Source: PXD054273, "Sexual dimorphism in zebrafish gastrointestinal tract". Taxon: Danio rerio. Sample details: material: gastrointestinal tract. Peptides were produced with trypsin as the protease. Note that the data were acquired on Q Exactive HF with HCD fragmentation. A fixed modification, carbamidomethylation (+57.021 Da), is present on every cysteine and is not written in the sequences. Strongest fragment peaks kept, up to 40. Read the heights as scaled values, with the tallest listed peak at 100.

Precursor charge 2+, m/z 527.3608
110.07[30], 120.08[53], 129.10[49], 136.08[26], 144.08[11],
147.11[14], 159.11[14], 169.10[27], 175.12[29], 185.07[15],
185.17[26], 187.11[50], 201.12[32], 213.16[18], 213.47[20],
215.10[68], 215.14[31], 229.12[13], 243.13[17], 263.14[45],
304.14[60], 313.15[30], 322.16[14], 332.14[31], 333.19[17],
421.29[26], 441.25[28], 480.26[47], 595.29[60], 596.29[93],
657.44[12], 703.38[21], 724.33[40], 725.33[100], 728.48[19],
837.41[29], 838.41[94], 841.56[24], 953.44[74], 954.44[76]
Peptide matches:
- LVLAKLLQR, probable, 90%
Modifications: none
Elemental formula: C49H92N14O11
Calculated monoisotopic mass: 1052.7070 Da
Precursor error: +0.0 ppm
Bond coverage: 4 of 8
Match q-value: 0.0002
Source protein: Cholesterol 24-hydroxylase (cyp46a1.1, Q504G3)
Position in protein: 460-468
Taxon: Danio rerio
Interpreted peaks: 175.12 is y1, 657.44 is y5, 728.48 is y6, 841.56 is y7, 421.29 is y7²⁺, 213.16 is b2, 185.17 is a2
Probably co-isolated: VDLEDFTGR, charge 2, m/z 526.26; its peaks: 215.10 is b2, 333.19 is y3, 480.26 is y4, 595.29 is y5, 724.33 is y6, 837.41 is y7